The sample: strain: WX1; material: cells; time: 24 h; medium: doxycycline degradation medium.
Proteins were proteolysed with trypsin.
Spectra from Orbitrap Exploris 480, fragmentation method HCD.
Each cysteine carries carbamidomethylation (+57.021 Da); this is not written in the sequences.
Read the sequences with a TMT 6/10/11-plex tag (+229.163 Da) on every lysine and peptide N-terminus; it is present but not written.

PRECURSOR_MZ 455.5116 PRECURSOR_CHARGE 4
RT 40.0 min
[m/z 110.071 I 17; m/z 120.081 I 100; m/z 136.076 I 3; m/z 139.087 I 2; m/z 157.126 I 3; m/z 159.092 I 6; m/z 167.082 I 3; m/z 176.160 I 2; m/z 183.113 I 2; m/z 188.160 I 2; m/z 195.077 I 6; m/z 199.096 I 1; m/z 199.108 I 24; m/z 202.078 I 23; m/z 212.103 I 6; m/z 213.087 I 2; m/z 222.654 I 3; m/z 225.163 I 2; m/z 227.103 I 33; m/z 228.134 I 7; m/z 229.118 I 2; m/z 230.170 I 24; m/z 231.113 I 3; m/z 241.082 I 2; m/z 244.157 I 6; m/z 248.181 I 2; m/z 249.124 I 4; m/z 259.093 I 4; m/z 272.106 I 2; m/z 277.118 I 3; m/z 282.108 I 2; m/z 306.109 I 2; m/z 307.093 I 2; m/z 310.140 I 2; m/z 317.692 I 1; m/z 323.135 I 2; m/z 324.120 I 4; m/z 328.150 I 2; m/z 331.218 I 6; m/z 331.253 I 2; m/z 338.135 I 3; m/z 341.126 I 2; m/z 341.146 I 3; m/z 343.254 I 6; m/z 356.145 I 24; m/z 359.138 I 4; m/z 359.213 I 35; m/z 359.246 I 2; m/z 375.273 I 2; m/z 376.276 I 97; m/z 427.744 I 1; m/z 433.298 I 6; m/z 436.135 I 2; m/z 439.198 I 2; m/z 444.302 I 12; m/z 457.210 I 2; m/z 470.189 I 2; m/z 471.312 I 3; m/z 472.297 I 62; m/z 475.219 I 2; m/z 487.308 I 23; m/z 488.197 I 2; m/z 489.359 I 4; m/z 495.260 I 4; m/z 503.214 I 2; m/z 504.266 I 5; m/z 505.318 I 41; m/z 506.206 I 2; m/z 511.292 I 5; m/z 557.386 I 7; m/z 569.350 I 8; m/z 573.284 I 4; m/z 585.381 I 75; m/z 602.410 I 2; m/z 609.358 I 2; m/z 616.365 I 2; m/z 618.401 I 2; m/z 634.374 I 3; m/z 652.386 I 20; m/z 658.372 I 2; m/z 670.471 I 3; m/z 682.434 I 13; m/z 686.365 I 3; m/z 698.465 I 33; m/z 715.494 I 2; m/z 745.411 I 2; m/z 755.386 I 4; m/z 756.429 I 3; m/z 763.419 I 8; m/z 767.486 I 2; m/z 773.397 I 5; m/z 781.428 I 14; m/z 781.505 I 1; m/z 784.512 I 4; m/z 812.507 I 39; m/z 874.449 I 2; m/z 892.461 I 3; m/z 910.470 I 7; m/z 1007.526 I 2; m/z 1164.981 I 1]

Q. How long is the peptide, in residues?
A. The peptide is 11 residues long.

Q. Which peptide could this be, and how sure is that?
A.
1. EILLNPEEFEK [99%]

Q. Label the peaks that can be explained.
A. 120.08 is immonium F; 199.11 is internal PE-CO; 212.10 is internal NP; 227.10 is internal PE; 228.13 is internal LN; 230.17 is intact tag; 241.08 is internal EE-H2O; 244.16 is y2-H2O 2+; 249.12 is internal EF-CO; 259.09 is internal EE; 277.12 is internal EF; 317.69 is y3-H2O 2+; 323.14 is internal NPE-H2O; 331.22 is a1; 338.14 is internal PEE-H2O; 341.15 is internal NPE; 356.15 is internal PEE; 359.21 is b1; 359.25 is y1-NH3; 376.28 is y1; 444.30 is a2; 470.19 is internal NPEE; 472.30 is b2; 487.31 is y2-H2O; 495.26 is y6-H2O 2+; 503.21 is internal PEEF; 504.27 is y6 2+; 505.32 is y2; 557.39 is a3; 585.38 is b3; 634.37 is y3-H2O; 652.39 is y3; 670.47 is a4; 698.47 is b4; 763.42 is y4-H2O; 781.43 is y4; 784.51 is a5; 812.51 is b5; 892.46 is y5-H2O; 910.47 is y5; 1007.53 is y6

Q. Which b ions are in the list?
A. b1, b2, b3, b4 and b5.

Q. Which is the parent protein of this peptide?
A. 3'-phosphate/5'-hydroxy nucleic acid ligase (EU348_13455, A0A411DPA7, Chryseobacterium indologenes), residues 47 to 57.